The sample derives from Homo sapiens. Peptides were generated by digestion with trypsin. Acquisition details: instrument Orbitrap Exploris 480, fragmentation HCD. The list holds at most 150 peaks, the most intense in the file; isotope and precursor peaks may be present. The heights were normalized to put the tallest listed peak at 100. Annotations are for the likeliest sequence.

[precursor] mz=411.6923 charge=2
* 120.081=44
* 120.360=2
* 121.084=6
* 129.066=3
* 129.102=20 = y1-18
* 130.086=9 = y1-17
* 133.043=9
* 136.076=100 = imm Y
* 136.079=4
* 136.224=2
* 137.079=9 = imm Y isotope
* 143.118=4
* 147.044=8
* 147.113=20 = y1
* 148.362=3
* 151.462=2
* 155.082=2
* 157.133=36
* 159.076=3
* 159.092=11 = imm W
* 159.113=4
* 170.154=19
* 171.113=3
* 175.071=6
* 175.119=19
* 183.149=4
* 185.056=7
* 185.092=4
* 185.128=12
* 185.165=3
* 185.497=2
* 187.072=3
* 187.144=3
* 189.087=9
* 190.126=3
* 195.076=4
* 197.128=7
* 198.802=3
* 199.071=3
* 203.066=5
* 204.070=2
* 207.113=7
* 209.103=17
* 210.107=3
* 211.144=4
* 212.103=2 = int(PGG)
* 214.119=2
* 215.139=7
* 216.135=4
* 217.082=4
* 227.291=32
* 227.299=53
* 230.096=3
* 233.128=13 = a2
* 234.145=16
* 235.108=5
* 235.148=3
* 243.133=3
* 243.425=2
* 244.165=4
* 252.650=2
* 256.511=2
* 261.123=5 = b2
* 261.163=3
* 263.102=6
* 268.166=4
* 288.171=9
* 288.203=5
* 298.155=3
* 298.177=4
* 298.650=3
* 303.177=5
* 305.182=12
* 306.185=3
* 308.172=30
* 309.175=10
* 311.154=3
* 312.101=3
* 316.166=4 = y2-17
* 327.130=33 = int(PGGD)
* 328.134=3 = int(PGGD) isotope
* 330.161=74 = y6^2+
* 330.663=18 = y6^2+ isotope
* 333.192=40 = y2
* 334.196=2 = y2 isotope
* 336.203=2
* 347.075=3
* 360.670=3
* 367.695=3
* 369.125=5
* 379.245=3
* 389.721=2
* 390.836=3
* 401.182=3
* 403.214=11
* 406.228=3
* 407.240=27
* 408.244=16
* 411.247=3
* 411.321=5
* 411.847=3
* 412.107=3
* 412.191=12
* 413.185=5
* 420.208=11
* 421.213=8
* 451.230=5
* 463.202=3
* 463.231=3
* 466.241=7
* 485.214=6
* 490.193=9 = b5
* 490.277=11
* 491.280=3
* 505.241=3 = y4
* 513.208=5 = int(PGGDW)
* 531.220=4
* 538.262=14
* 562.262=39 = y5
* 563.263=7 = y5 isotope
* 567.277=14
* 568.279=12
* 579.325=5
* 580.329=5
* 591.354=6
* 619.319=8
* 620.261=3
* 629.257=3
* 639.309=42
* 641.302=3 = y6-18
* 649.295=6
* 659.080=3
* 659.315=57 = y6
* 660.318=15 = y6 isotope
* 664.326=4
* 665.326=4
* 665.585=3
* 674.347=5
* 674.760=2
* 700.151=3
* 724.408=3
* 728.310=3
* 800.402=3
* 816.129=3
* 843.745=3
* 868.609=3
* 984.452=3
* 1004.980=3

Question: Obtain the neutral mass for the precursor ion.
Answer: Result 821.370 Da; calc: (m/z − 1.00728) × 2.

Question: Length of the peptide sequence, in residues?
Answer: 7 residues in total.

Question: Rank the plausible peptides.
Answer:
1) YPGGDWK: very likely, 95%

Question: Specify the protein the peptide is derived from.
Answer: Myoferlin (MYOF, Q9NZM1), residues 941 to 947.

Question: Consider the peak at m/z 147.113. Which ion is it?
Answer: The ion observed at m/z 147.113 is y1. It represents the last residue (K), charge 1+.